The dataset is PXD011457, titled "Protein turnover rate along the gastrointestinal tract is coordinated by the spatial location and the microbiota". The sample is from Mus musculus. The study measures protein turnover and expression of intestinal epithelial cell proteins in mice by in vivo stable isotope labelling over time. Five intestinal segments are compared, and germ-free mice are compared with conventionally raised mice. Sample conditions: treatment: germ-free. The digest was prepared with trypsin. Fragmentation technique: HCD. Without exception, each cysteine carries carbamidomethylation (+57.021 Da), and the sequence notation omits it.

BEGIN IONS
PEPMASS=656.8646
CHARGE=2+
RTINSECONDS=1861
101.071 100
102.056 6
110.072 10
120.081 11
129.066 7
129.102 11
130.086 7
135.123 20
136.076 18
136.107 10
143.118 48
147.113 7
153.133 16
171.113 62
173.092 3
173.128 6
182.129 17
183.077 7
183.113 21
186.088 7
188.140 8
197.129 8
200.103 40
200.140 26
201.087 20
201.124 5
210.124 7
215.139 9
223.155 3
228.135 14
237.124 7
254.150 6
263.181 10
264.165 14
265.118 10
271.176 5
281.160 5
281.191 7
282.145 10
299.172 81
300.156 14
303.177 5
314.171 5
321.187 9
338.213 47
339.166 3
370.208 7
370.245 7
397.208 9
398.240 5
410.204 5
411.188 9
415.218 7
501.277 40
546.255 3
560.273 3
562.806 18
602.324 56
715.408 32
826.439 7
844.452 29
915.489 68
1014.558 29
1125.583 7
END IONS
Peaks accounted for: 153.13: y1 +K(+6.02), 281.19: y2 +Q, 338.21: y3 +G, 501.28: y4 +Y, 602.32: y5 +T, 715.41: y6 +I, 844.45: y7 +E, 915.49: y8 +A, 1014.56: y9 +V, 171.11: b2 +VA, 299.17: b3 +Q, 398.24: b4 +V, 135.12: y1-H2O, 136.11: y1-NH3, 263.18: y2-H2O, 264.17: y2-NH3, 321.19: y3-NH3, 826.44: y7-H2O, 1125.58: y10-NH3, 562.81: y10-H2O++, 281.16: b3-H2O, 282.15: b3-NH3, 143.12: a2, 271.18: a3, 370.25: a4, 173.09: internal-AE-CO, 183.08: internal-AE-H2O, 186.09: internal-GQ, 197.13: internal-IT-H2O, 200.10: internal-AQ, 200.14: internal-QV-CO, 201.09: internal-AE, 215.14: internal-IT, 228.14: internal-QV, 237.12: internal-TY-CO, 265.12: internal-TY, 300.16: internal-VAE, 314.17: internal-AEI, 370.21: internal-AQVA, 415.22: internal-AEIT, 101.07: Q immonium, 102.06: E immonium, 136.08: Y immonium
Interpretation: VAQVAEITYGQK(+6.02) (confident, 99%)
Modifications: a heavy SILAC label on K12; Chemical formula: C52[13C]6H95N15O19; Calculated monoisotopic mass: 1311.7130 Da; Mass error: +1.3 ppm; Bond coverage: 10 of 11; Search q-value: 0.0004; From protein: Erlin-2 (Erlin2, Q8BFZ9); Protein's organism: Mus musculus; Measured neutral mass: 1311.715 Da; Stretches of unproven order: V1-A2